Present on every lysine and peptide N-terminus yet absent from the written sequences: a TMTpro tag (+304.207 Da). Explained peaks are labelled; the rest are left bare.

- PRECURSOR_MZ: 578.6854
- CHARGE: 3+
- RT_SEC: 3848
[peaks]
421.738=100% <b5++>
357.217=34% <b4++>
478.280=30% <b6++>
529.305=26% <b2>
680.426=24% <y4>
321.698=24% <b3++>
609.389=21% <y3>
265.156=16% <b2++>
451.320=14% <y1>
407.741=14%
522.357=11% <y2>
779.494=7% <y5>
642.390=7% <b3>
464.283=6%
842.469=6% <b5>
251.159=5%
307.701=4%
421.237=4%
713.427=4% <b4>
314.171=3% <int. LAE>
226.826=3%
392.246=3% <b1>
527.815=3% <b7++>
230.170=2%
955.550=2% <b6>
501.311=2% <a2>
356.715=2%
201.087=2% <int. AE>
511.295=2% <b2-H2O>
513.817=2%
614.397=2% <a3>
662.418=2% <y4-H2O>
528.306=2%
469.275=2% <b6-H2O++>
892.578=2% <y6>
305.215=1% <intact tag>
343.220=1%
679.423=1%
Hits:
- SHLAELVASAK (0.99)
Modifications: only the fixed ones | Theoretical neutral mass: 1733.0333 Da | Error: +0.6 ppm | Share of listed intensity explained: 88% | Backbone bonds with an ion: 10 of 10 | Order not shown by the fragments: none

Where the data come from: The proteins were cleaved with trypsin. Run on Orbitrap Fusion Lumos.